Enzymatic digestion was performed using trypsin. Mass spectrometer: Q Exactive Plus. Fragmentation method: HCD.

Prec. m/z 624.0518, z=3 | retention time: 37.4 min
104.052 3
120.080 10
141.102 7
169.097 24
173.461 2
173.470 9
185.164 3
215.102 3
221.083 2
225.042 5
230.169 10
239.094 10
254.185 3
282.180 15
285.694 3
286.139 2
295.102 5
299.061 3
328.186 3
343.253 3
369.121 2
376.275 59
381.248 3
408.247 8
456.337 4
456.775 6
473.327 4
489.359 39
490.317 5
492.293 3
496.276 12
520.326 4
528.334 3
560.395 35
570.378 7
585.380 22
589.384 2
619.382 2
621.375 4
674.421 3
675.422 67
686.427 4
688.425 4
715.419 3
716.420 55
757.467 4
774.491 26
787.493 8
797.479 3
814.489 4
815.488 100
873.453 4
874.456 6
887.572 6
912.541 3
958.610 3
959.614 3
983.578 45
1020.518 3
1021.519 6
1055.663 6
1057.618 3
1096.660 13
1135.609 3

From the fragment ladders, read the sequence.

Precursor record: m/z 624.0518 | charge 3+ | neutral mass 1869.134 Da.

y series, read from the C-terminus, beginning at water plus a proton (19.018):
y1 376.275: +357.257 = K(+229.16)
y2 489.359: +113.084 = L/I
y3 560.395: +71.036 = A
y4 675.422: +115.027 = D
y5 774.491: +99.069 = V
y6 887.572: +113.081 = L/I
y7 958.610: +71.038 = A
y8 1055.663: +97.053 = P
MH+ minus the last y ion: 814.48 = unidentified residues

The b ladder begins at 1.007 (a proton) and is read from the N-terminus:
b1 343.253: +342.246 = L/I with the terminal +229.16
b2 456.337: +113.084 = L/I
b3 585.380: +129.043 = E
b4 716.420: +131.040 = M
b5 815.488: +99.068 = V
b6 912.541: +97.053 = P
b7 983.578: +71.037 = A
b8 1096.660: +113.082 = L/I

The matching peptide is (tmt)-LLEMVPALVDAIK(tmt); 1869.141 Da is its calculated mass. These steps cannot tell L from I.

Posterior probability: 0.99
Peak identities: 376.275 y1; 489.359 y2; 560.395 y3; 675.422 y4; 774.491 y5; 887.572 y6; 958.610 y7; 1055.663 y8; 528.334 y8(2+); 343.253 b1; 456.337 b2; 585.380 b3; 716.420 b4; 815.488 b5; 912.541 b6; 983.578 b7; 1096.660 b8; 757.467 y5-NH3; 797.479 b5-H2O; 688.425 a4; 787.493 a5; 141.102 int(PA-CO); 169.097 int(PA); 215.102 int(VD); 282.180 int(PAL); 286.139 int(VDA); 328.186 int(LVD); 381.248 int(VPAL); 496.276 int(PALVD); 104.052 Imm-M; 230.169 cleaved tag; 959.614 y7 M+1
Probable co-eluting peptide: (tmt)-AVETEGGFLLTGSK(tmt)/3 at m/z 623.02, with 520.326 y3; 621.375 y4; 873.453 b7; 1020.518 b8